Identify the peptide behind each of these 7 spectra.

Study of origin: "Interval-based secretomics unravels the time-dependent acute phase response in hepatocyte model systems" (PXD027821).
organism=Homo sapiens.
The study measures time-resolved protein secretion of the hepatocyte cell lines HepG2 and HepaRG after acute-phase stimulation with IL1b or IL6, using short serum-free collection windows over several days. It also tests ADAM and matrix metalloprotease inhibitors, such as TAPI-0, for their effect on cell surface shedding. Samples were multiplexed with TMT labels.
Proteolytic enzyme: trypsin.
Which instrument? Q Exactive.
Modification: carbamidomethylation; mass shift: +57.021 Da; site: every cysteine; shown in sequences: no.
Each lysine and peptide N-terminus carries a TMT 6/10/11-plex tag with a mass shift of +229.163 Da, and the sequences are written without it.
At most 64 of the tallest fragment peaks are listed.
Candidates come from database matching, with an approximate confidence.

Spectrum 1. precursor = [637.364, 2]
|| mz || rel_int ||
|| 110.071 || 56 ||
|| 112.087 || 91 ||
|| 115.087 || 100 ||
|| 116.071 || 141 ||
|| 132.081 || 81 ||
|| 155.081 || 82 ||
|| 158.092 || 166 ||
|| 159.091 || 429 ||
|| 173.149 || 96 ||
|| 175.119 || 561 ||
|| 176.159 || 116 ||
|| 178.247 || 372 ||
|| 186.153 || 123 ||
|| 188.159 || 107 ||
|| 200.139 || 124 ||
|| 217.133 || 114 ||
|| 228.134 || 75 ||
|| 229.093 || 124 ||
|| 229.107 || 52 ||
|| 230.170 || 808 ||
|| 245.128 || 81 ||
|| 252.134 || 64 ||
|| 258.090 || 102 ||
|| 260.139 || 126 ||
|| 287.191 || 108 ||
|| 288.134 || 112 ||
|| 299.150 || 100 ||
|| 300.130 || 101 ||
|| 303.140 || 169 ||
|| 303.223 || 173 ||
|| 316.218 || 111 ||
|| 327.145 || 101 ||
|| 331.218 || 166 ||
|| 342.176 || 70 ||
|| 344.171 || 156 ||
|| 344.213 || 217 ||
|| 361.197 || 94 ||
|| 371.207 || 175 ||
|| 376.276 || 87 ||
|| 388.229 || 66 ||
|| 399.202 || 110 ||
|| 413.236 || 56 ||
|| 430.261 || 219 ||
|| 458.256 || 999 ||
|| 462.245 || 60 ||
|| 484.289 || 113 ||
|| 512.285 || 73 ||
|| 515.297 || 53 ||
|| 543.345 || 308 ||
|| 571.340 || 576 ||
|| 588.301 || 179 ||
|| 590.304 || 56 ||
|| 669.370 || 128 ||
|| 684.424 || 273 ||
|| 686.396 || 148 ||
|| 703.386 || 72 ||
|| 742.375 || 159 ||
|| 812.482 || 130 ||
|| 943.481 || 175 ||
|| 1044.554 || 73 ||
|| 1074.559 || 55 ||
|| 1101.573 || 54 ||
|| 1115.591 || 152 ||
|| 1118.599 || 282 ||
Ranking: {"NNIIQTWR": "confident"}
Modified residues: only the fixed ones | Monoisotopic mass: 1272.7142 Da | Protein: Glycine--tRNA ligase (GARS1, P41250) | Location: 159-166 | Order not fixed by the main ion series: none
Interpreted peaks: 112.087 immonium R-NH3 | 158.092 y1-NH3 | 159.091 immonium W | 175.119 y1 | 200.139 int. NI-CO | 228.134 int. NI | 230.170 intact tag | 260.139 int. TW-CO | 288.134 int. TW | 316.218 a1 | 344.171 y2-NH3 | 344.213 b1 | 361.197 y2 | 430.261 a2 | 458.256 b2 | 462.245 y3 | 543.345 a3 | 571.340 b3 | 590.304 y4 | 684.424 b4 | 703.386 y5 | 812.482 b5

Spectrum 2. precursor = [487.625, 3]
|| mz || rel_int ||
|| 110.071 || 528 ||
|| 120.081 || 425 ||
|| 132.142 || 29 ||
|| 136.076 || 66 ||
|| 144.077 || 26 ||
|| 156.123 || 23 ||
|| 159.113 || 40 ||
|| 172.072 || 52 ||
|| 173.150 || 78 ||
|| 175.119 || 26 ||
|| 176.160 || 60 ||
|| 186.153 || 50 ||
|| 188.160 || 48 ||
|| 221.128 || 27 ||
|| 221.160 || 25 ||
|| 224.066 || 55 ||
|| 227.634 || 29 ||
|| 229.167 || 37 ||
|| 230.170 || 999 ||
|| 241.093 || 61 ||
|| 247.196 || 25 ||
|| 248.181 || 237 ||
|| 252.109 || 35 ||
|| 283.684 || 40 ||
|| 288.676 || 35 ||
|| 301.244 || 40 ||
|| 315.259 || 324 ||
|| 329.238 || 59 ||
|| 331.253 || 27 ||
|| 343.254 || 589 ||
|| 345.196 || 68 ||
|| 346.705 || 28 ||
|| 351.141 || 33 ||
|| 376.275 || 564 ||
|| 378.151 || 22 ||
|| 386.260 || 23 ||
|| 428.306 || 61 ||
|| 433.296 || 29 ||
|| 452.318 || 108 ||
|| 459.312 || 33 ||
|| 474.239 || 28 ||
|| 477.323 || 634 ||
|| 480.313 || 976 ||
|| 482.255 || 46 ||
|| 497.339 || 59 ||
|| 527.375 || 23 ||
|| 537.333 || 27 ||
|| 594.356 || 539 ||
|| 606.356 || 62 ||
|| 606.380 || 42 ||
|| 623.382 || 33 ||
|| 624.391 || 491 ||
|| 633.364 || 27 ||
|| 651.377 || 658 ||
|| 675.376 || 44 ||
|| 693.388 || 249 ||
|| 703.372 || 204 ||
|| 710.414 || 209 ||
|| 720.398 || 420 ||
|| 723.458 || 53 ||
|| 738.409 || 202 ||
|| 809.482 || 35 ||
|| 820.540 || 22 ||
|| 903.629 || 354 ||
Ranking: {"IHNGSVFTK": "confident"}
Modified residues: only the fixed ones | Monoisotopic mass: 1459.8553 Da | Protein: Lys-63-specific deubiquitinase BRCC36 (BRCC3, P46736) | Location: 262-270 | Order not fixed by the main ion series: none
Interpreted peaks: 110.071 immonium H | 120.081 immonium F | 144.077 int. NG-CO | 172.072 int. NG | 230.170 intact tag | 252.109 int. HN | 288.676 b3-H2O²⁺ | 315.259 a1 | 343.254 b1 | 376.275 y1 | 452.318 a2 | 459.312 y2-H2O | 477.323 y2 | 480.313 b2 | 594.356 b3 | 606.380 y3-H2O | 623.382 a4 | 624.391 y3 | 633.364 b4-H2O | 651.377 b4 | 710.414 a5 | 720.398 b5-H2O | 723.458 y4 | 738.409 b5

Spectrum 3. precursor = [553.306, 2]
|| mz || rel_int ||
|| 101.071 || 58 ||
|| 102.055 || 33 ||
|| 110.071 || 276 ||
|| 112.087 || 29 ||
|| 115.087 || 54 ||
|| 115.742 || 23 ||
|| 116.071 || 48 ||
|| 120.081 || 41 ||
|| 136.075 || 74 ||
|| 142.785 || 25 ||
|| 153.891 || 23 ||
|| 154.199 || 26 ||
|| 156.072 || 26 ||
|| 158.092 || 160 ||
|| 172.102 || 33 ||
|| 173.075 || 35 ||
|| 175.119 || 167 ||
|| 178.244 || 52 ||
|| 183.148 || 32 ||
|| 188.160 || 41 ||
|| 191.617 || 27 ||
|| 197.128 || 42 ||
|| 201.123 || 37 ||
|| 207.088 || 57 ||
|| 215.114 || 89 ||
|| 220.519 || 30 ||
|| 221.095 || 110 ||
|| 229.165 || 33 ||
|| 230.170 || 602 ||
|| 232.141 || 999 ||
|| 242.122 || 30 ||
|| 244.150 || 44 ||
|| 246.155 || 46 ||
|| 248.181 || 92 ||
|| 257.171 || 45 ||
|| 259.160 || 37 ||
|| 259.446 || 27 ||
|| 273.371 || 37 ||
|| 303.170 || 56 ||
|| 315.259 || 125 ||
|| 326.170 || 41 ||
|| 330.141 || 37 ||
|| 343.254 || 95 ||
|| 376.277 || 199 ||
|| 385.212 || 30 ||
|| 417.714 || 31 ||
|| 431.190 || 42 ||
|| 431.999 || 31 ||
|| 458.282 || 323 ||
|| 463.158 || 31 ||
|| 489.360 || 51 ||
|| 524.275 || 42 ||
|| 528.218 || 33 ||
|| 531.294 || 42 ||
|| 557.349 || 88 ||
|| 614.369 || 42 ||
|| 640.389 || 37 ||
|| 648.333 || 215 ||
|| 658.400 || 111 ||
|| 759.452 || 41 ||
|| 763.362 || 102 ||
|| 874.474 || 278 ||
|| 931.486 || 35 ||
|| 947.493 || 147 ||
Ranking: {"IDVTTDGR": "confident"}
Modified residues: only the fixed ones | Monoisotopic mass: 1104.5978 Da | Protein: CCA tRNA nucleotidyltransferase 1, mitochondrial (TRNT1, Q96Q11) | Location: 127-134 | Order not fixed by the main ion series: none
Interpreted peaks: 112.087 immonium R-NH3 | 158.092 y1-NH3 | 175.119 y1 | 201.123 int. VT | 215.114 y2-NH3 | 230.170 intact tag | 232.141 y2 | 315.259 a1 | 330.141 y3-NH3 | 343.254 b1 | 431.190 y4-NH3 | 458.282 b2 | 557.349 b3 | 640.389 b4-H2O | 648.333 y6 | 658.400 b4 | 759.452 b5 | 763.362 y7 | 874.474 b6 | 931.486 b7

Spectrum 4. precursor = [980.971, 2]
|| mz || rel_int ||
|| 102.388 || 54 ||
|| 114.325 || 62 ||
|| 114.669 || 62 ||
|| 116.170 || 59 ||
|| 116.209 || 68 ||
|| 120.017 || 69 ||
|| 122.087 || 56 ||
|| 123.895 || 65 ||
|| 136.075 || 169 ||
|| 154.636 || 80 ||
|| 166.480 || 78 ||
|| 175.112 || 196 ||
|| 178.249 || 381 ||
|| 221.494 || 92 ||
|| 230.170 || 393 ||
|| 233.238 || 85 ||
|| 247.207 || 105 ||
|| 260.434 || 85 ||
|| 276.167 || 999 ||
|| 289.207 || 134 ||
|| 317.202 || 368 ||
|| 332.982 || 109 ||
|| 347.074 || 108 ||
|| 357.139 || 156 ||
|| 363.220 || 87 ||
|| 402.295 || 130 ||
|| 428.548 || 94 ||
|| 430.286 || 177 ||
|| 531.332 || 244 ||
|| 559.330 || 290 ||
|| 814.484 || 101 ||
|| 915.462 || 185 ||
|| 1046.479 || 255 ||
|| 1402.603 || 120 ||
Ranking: {"SIEPGSDYYELSDTR": "fairly confident"}
Modified residues: only the fixed ones | Monoisotopic mass: 1959.9265 Da | Protein: Microtubule-associated protein 2 (MAP2, P11137) | Location: 585-599 | Order not fixed by the main ion series: P4-D7, Y8-D13, T14-R15
Interpreted peaks: 136.075 immonium Y | 230.170 intact tag | 276.167 y2 | 289.207 a1 | 317.202 b1 | 357.139 int. PGSD | 402.295 a2 | 430.286 b2 | 531.332 a3 | 559.330 b3 | 915.462 b7 | 1046.479 y8 | 1402.603 y12

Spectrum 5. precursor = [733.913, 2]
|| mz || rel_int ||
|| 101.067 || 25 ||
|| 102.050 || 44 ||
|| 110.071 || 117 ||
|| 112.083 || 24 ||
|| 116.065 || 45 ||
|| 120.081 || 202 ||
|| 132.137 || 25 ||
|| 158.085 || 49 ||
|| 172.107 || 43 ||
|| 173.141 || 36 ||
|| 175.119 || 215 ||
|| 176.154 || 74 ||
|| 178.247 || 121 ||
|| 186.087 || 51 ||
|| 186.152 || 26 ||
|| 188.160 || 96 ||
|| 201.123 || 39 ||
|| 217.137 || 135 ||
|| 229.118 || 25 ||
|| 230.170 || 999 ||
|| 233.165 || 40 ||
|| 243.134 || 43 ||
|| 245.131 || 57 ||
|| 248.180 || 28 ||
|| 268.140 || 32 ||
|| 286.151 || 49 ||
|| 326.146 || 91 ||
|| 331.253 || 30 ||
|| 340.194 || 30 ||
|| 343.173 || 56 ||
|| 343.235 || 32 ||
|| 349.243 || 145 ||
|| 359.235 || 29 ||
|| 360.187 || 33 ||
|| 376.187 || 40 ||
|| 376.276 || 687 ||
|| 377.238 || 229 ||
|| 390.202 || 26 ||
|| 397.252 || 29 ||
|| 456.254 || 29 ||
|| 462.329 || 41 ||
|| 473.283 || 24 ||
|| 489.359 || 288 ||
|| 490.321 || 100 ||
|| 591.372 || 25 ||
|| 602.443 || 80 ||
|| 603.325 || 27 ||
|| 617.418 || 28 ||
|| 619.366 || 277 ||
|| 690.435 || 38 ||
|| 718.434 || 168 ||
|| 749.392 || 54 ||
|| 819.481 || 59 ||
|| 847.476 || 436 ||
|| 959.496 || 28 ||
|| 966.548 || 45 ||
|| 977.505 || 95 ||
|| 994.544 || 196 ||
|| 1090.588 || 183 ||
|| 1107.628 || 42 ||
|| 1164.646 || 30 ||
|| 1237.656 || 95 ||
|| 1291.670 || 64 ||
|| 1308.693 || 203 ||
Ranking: {"FLEVEFLGQR": "confident"}
Modified residues: only the fixed ones | Monoisotopic mass: 1465.8132 Da | Protein: Isoform 2 of SWI/SNF-related matrix-associated actin-dependent regulator of chromatin subfamily A member 1 (SMARCA1, P28370-1) | Location: 545-554 | Order not fixed by the main ion series: none
Interpreted peaks: 120.081 immonium F | 175.119 y1 | 230.170 intact tag | 286.151 y2-NH3 | 343.173 y3-NH3 | 349.243 a1 | 376.187 int. VEF | 377.238 b1 | 390.202 int. EFL | 456.254 y4-NH3 | 462.329 a2 | 473.283 y4 | 490.321 b2 | 591.372 a3 | 603.325 y5-NH3 | 619.366 b3 | 690.435 a4 | 718.434 b4 | 749.392 y6 | 819.481 a5 | 847.476 b5 | 959.496 y8-H2O | 966.548 a6 | 977.505 y8 | 994.544 b6 | 1090.588 y9 | 1107.628 b7 | 1164.646 b8

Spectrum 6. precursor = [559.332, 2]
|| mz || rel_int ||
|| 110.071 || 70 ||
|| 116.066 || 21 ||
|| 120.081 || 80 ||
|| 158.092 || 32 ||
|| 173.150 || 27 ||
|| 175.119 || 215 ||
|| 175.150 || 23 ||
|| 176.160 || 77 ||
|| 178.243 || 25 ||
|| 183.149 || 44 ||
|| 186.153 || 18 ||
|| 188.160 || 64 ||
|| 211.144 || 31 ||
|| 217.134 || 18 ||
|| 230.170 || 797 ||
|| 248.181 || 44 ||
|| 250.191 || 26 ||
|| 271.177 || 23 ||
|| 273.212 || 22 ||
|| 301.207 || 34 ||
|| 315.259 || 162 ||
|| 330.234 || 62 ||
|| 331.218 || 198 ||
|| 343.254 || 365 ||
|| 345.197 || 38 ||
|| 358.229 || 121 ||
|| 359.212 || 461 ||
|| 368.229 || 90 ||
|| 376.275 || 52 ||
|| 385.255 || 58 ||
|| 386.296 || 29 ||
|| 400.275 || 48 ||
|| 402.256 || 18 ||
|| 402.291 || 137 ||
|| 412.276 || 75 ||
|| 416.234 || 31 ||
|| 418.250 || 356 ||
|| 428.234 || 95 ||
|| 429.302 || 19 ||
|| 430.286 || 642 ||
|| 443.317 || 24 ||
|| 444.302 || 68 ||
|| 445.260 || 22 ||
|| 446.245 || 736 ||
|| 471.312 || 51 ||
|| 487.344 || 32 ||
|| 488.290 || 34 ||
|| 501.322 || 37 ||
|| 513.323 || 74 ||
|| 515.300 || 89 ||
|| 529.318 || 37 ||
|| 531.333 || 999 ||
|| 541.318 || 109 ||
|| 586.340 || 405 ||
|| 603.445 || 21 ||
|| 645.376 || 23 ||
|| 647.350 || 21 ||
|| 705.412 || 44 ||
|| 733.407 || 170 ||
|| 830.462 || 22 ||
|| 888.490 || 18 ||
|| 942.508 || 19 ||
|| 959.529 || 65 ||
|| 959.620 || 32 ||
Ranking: {"QIDFPLR": "fairly confident"}
Modified residues: only the fixed ones | Monoisotopic mass: 1116.6494 Da | Protein: Insulin-like growth factor 2 mRNA-binding protein 2 (IGF2BP2, Q9Y6M1) | Location: 191-197 | Order not fixed by the main ion series: none
Interpreted peaks: 120.081 immonium F | 158.092 y1-NH3 | 175.119 y1 | 230.170 intact tag | 271.177 y2-NH3 | 330.234 a1 | 358.229 b1 | 368.229 y3-NH3 | 385.255 y3 | 443.317 a2 | 471.312 b2 | 515.300 y4-NH3 | 586.340 b3 | 647.350 y5 | 705.412 a4 | 733.407 b4 | 830.462 b5

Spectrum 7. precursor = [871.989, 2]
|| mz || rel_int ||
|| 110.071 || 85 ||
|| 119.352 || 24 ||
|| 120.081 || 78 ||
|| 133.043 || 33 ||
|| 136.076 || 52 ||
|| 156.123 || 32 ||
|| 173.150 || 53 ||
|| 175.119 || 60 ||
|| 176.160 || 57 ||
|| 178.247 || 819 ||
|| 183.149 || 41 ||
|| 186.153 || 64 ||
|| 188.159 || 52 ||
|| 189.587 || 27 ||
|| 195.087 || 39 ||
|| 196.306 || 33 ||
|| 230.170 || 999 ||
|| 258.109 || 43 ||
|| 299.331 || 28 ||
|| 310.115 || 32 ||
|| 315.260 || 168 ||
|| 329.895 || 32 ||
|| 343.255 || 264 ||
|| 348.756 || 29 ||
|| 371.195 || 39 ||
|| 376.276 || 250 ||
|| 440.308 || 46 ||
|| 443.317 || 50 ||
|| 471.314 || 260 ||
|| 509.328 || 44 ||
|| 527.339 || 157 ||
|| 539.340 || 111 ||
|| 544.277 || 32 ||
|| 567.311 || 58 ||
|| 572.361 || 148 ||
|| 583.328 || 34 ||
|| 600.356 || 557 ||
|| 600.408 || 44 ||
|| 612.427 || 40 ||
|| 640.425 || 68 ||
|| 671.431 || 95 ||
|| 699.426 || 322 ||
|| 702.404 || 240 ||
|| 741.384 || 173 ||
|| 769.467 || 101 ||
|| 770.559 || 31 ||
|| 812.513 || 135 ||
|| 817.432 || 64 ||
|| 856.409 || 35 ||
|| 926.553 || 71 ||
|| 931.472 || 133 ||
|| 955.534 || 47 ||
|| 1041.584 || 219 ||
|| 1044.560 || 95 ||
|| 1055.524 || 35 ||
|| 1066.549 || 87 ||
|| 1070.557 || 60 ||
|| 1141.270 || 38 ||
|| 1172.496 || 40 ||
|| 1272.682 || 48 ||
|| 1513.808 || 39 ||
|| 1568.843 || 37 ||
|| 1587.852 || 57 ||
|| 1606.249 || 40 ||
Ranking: {"LQEVLNDYYK": "confident"}
Modified residues: only the fixed ones | Monoisotopic mass: 1741.9656 Da | Protein: Protein LTV1 homolog (LTV1, Q96GA3) | Location: 294-303 | Order not fixed by the main ion series: none
Interpreted peaks: 136.076 immonium Y | 230.170 intact tag | 258.109 int. QE | 315.260 a1 | 343.255 b1 | 376.276 y1 | 443.317 a2 | 471.314 b2 | 539.340 y2 | 572.361 a3 | 583.328 b3-NH3 | 600.356 b3 | 671.431 a4 | 699.426 b4 | 702.404 y3 | 812.513 b5 | 817.432 y4 | 926.553 b6 | 931.472 y5 | 1041.584 b7 | 1044.560 y6 | 1272.682 y8